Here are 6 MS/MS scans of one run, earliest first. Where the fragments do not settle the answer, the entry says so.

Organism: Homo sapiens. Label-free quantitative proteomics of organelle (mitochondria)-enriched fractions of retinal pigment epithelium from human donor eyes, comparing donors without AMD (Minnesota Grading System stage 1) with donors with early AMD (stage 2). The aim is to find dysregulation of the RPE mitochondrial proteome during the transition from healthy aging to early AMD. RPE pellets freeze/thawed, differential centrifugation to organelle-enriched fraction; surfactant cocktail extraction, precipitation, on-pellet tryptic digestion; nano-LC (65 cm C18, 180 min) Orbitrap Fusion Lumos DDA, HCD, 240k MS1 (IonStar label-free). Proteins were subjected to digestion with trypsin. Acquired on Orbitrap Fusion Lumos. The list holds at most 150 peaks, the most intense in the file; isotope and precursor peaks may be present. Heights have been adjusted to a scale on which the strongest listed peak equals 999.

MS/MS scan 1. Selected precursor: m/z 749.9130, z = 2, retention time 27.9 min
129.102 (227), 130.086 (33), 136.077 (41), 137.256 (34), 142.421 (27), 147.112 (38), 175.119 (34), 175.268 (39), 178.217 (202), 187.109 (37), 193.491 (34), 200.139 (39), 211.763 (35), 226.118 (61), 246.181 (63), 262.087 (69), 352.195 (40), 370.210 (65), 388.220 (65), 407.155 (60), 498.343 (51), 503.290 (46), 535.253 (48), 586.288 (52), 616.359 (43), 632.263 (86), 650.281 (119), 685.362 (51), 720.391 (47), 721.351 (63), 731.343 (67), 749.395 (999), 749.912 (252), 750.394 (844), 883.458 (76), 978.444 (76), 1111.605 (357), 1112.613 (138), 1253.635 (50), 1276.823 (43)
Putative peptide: KASTPGAAAQIQEVK
Reliability: 0.90
What each peak is: 147.11: y1 +K | 246.18: y2 +V | 503.29: y4 +QE | 616.36: y5 +I | 1111.61: y11 | 200.14: b2 +KA | 388.22: b4 +ST | 883.46: b10 | 1253.64: b13 +IQE | 129.10: y1-H2O | 130.09: y1-NH3 | 370.21: b4-H2O | 749.91: precursor²⁺ | 226.12: int PGA | 1112.61: y11 isotope

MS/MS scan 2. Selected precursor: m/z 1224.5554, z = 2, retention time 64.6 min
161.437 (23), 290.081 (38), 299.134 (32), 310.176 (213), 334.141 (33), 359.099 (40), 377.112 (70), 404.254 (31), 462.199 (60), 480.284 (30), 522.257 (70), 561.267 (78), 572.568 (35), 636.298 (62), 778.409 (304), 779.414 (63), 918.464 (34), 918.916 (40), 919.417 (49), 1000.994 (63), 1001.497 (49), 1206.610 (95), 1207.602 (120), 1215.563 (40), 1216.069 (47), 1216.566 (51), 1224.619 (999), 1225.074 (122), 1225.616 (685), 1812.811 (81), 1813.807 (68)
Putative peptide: C[Carbamidomethyl]ESAPGC[Carbamidomethyl]GVWQRPVIDNPN[Deamidated]YK
Reliability: 0.90
What each peak is: 310.18: y2 +YK | 522.26: y4 +PN[Deamidated] | 636.30: y5 +N | 1000.99: y17²⁺ | 290.08: b2 +C[Carbamidomethyl]E | 377.11: b3 +S | 1812.81: b16 | 359.10: b3-H2O | 1215.56: precursor-H2O²⁺ | 1001.50: y17²⁺ isotope | 1216.07: precursor-H2O²⁺ isotope | 1216.57: precursor-H2O²⁺ 2nd isotope | 1813.81: b16 isotope

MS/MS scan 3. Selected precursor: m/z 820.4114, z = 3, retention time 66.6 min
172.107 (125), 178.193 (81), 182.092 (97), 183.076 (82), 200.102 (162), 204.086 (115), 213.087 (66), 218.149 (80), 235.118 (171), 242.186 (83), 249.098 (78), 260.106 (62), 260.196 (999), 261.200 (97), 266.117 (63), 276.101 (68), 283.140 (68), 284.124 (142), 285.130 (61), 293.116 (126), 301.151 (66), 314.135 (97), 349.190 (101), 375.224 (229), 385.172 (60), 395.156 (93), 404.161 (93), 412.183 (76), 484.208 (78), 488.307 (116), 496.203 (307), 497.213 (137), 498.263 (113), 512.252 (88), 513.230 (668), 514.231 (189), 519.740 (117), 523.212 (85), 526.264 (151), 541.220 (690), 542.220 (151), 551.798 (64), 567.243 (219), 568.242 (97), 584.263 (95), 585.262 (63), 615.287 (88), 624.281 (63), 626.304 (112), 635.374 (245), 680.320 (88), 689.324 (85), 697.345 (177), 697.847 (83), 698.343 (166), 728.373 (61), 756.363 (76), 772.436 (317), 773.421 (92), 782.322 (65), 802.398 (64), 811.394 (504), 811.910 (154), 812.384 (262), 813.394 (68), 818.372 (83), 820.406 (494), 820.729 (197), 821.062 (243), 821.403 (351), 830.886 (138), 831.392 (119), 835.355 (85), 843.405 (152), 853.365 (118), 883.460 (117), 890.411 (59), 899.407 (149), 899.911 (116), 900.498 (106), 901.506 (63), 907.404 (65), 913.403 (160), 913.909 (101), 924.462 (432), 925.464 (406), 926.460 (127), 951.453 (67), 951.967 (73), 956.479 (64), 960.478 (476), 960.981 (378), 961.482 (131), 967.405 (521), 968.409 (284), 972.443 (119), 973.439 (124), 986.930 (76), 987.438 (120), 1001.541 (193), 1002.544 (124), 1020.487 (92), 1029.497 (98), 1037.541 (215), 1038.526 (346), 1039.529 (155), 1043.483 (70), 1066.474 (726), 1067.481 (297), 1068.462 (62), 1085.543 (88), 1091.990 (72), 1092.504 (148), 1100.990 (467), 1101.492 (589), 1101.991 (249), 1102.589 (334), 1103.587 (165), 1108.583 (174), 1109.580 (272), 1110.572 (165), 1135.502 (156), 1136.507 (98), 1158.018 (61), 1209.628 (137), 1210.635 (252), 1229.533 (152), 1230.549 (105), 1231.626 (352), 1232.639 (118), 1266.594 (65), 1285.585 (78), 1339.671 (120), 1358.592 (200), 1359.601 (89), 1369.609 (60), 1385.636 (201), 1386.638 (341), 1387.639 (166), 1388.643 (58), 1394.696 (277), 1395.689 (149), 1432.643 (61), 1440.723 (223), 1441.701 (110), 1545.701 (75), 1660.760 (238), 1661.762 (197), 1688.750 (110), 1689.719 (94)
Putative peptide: M[Oxidation]MGGKGLKQATETAILNANYMAK picked at isotope +2
Reliability: 0.40
Runners-up: M[Oxidation]MGGKGLKQ[Deamidated]ATETAILNANYMAK picked at isotope +1, probability 0.30; MM[Oxidation]GGKGLKQATETAILNANYMAK picked at isotope +2, probability 0.10
What each peak is, taking the likeliest candidate: 218.15: y2 +AK | 349.19: y3 +M | 512.25: y4 +Y | 626.30: y5 +N | 697.35: y6 +A | 924.46: y8 +LN | 1037.54: y9 +I | 1108.58: y10 +A | 1209.63: y11 +T | 811.39: y15-NH3²⁺ | 802.40: b8-NH3 | 698.34: y6 isotope | 925.46: y8 isotope | 926.46: y8 2nd isotope | 1109.58: y10 isotope | 1210.64: y11 isotope

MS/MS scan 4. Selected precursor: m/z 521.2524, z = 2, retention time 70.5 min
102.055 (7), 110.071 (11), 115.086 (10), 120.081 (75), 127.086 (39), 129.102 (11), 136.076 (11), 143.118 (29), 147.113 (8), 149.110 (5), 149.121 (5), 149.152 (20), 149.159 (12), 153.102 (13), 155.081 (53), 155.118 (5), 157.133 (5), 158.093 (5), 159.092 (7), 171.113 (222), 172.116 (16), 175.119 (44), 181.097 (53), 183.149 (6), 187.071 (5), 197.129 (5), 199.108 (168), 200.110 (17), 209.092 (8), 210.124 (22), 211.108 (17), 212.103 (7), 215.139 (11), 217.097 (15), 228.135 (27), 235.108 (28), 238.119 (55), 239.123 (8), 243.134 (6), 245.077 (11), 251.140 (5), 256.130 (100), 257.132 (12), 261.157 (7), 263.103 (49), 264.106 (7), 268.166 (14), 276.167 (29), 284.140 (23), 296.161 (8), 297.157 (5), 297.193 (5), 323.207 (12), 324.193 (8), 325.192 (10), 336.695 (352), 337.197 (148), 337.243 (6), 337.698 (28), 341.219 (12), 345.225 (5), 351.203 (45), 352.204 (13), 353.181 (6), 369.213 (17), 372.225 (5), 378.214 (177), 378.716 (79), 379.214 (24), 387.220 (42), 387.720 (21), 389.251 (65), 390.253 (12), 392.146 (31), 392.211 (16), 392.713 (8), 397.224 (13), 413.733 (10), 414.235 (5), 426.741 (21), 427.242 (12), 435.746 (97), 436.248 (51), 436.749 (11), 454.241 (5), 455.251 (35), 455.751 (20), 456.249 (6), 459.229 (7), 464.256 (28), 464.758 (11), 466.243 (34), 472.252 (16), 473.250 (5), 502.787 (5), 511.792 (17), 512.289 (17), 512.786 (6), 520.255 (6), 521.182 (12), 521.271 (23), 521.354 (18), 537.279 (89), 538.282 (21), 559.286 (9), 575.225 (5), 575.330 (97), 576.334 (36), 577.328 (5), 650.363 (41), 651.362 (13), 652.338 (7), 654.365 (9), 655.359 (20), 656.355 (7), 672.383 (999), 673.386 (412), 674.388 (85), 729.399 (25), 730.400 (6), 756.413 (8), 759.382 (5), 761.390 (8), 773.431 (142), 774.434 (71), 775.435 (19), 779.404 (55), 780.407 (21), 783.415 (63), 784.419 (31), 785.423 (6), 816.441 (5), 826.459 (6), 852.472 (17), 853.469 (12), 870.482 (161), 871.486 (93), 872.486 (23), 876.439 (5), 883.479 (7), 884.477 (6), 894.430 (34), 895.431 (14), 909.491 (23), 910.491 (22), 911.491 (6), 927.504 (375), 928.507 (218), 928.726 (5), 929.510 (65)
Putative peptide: FDEIASGFR
Reliability: 0.90
What each peak is: 175.12: y1 +R | 466.24: y4 +SGF | 537.28: y5 +A | 650.36: y6 +I | 779.40: y7 +E | 894.43: y8 +D | 263.10: b2 +FD | 392.15: b3 +E | 158.09: y1-NH3 | 761.39: y7-H2O | 235.11: a2 | 102.06: imm. E | 120.08: imm. F | 264.11: b2 isotope | 538.28: y5 isotope | 651.36: y6 isotope | 780.41: y7 isotope | 895.43: y8 isotope

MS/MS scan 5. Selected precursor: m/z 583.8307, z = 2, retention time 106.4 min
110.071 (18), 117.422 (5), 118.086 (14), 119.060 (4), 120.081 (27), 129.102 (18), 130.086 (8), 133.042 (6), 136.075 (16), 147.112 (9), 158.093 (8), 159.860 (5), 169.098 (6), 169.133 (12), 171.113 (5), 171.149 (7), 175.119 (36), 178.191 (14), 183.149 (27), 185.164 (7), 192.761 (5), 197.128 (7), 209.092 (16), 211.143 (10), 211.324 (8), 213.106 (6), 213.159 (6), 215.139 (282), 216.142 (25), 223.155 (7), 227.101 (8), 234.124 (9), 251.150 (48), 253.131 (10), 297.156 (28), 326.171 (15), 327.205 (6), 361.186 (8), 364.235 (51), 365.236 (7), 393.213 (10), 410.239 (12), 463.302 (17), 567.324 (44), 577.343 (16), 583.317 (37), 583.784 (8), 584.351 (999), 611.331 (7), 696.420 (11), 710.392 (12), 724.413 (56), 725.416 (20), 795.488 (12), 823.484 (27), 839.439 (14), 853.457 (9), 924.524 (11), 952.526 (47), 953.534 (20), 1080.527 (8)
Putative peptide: LHLVNFVEPV
Reliability: 0.99
What each peak is: 118.09: y1 +V | 215.14: y2 +P | 251.15: b2 +LH | 364.24: b3 +L | 463.30: b4 +V | 577.34: b5 +N | 724.41: b6 +F | 823.48: b7 +V | 952.53: b8 +E | 197.13: y2-H2O | 326.17: y3-H2O | 223.16: a2 | 696.42: a6 | 795.49: a7 | 924.52: a8 | 185.16: int LV-CO | 209.09: int EP-H2O | 213.16: int LV | 227.10: int EP | 327.21: int LVN | 361.19: int VNF | 110.07: imm. H | 120.08: imm. F | 216.14: y2 isotope | 365.24: b3 isotope | 725.42: b6 isotope | 953.53: b8 isotope

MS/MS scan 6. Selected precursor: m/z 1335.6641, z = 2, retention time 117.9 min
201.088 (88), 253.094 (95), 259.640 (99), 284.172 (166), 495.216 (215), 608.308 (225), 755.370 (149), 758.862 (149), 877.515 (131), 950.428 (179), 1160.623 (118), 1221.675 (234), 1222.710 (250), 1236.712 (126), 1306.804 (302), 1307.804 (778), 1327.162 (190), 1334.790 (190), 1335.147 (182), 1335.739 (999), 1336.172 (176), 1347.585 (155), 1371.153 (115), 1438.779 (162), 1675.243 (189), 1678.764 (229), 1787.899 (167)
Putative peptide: EIHDLFQSFDDTPLGTASLAQVHK picked at isotope +1
Reliability: 0.90
What each peak is: 284.17: y2 +HK | 1221.68: y12 | 495.22: b4 | 608.31: b5 +L | 755.37: b6 +F | 1347.59: b11